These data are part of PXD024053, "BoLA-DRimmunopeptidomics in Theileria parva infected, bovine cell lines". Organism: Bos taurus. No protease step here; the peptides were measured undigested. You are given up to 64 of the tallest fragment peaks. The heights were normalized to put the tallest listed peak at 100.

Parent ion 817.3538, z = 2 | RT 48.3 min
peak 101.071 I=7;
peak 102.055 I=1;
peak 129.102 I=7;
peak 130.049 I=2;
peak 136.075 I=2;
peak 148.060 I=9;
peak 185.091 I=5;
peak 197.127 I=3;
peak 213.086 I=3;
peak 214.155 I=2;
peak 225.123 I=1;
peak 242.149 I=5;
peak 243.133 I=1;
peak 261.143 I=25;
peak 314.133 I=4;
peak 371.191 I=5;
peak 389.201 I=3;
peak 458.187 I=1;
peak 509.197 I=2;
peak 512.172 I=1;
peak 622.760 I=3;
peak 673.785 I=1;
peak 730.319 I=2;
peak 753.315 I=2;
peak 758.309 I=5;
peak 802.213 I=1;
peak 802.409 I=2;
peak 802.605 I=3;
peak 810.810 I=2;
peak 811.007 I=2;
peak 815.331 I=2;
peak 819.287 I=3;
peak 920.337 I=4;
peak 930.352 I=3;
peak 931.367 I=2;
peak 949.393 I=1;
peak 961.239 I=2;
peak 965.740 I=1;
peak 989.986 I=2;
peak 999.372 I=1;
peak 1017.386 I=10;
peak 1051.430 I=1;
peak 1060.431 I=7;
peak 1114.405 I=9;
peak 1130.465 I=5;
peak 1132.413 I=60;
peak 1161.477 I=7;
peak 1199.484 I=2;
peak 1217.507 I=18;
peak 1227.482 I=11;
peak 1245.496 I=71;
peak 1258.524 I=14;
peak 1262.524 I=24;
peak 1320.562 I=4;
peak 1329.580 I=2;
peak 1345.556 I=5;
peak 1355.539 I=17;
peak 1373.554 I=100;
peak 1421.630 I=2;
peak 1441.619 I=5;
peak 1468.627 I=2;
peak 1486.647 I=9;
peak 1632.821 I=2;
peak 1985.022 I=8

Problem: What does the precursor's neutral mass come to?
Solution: By the relation M = (m/z − 1.00728) × 2, M is 1632.693 Da.

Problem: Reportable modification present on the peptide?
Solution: Nope.

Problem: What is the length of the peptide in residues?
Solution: Peptide length = 15 residues.

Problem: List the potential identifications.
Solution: DPTGSYHGDSDLQLE (secure, 99%)

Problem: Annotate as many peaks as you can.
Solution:
101.071  Imm-Q
102.055  Imm-E
130.049  y1-H2O
136.075  Imm-Y
148.060  y1
185.091  a2
213.086  b2
214.155  internal-LQ-CO
242.149  internal-LQ
243.133  y2-H2O
261.143  y2
314.133  b3
371.191  y3-H2O
389.201  y3
458.187  b5
509.197  b10^2
758.309  b7
815.331  b8
930.352  b9
999.372  b10-H2O
1017.386  b10
1114.405  b11-H2O
1132.413  b11
1217.507  a12
1227.482  b12-H2O
1245.496  b12
1320.562  y12
1345.556  a13
1355.539  b13-H2O
1373.554  b13
1468.627  b14-H2O
1486.647  b14

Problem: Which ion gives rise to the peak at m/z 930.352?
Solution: That peak, m/z 930.352, is b9: the first 9 residues (DPTGSYHGD), charge 1+.

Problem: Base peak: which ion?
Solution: The signal at m/z 1373.554 corresponds to b13, namely the first 13 residues (DPTGSYHGDSDLQ), charge 1+.